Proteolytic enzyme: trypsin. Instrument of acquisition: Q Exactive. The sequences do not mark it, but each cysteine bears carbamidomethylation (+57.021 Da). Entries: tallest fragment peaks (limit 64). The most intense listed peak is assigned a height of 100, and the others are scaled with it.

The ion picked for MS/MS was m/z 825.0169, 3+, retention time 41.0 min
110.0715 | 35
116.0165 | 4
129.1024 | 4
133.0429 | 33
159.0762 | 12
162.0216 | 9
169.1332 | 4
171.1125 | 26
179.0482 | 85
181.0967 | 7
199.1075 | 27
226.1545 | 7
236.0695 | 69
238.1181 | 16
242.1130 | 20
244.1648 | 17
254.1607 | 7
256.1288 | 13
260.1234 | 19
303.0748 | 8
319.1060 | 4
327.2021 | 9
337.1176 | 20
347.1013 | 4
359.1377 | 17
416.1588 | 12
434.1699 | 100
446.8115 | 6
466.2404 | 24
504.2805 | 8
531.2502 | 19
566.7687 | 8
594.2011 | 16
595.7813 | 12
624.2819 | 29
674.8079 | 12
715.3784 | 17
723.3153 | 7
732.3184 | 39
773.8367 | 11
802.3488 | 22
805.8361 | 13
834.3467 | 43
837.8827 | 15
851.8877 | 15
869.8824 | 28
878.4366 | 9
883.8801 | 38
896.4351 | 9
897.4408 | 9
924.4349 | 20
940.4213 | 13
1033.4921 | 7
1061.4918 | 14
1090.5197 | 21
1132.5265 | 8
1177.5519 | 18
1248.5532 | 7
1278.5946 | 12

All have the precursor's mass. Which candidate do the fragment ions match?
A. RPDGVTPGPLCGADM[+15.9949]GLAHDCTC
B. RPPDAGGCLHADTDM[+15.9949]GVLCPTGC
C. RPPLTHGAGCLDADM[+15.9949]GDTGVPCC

Chosen: B (RPPDAGGCLHADTDM[+15.9949]GVLCPTGC). Matched fragment ions of the b and y series: 2 for A, 19 for B and 2 for C.

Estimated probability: 99%
Labelled peaks: 179.0482 is y1 | 236.0695 is y2 | 337.1176 is y3 | 434.1699 is y4 | 594.2011 is y5 | 254.1607 is b2 | 466.2404 is b4 | 924.4349 is b9 | 1061.4918 is b10 | 531.2502 is b10^2 | 1132.5265 is b11 | 566.7687 is b11^2 | 624.2819 is b12^2 | 674.8079 is b13^2 | 732.3184 is b14^2 | 805.8361 is b15^2 | 834.3467 is b16^2 | 883.8801 is b17^2 | 940.4213 is b18^2 | 319.1060 is y3-H2O | 416.1588 is y4-H2O | 723.3153 is b14-H2O^2 | 896.4351 is a9 | 1033.4921 is a10 | 159.0762 is int. TG | 171.1125 is int. PT-CO | 181.0967 is int. PT-H2O | 199.1075 is int. PT | 238.1181 is int. PTG-H2O | 256.1288 is int. PTG | 359.1377 is int. CPT | 110.0715 is imm(H) | 133.0429 is imm(C(cam)) | 897.4408 is a9 isotope